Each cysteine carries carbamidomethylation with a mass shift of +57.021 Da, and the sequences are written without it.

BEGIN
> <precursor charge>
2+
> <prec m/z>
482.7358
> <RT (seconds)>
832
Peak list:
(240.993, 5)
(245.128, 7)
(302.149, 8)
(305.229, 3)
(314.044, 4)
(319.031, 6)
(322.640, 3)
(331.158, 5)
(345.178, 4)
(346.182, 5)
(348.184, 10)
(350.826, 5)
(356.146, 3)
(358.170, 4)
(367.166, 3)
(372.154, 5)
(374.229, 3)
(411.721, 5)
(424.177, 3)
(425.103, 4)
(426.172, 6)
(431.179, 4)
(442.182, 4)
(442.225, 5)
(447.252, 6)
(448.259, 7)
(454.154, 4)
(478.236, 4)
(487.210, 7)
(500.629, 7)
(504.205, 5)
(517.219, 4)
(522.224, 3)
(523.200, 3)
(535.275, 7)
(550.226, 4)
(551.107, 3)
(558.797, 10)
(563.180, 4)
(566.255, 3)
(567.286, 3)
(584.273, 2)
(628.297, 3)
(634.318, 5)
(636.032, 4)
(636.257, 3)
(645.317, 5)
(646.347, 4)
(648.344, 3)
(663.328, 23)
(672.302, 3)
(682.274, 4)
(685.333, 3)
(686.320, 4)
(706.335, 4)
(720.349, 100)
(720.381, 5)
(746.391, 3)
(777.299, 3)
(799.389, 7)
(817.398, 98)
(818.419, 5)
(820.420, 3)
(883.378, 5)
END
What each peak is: 348.184 is y3 +NSK | 447.252 is y4 +V | 663.328 is y6 +ES | 720.349 is y7 +G | 817.398 is y8 +P | 245.128 is b2 +FP | 302.149 is b3 +G | 331.158 is y3-NH3 | 645.317 is y6-H2O | 799.389 is y8-H2O
Peptide matches: {"FPGESVNSK": "99%"}
Modified residues: none
Theoretical neutral mass: 963.4662 Da
Mass error: -9.4 ppm
Matched intensity: 54%
Species: Bos taurus

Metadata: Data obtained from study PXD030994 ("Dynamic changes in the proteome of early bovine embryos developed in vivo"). In terms of species, the sample is from Bos taurus. Digested with trypsin. Acquisition instrument: timsTOF Pro.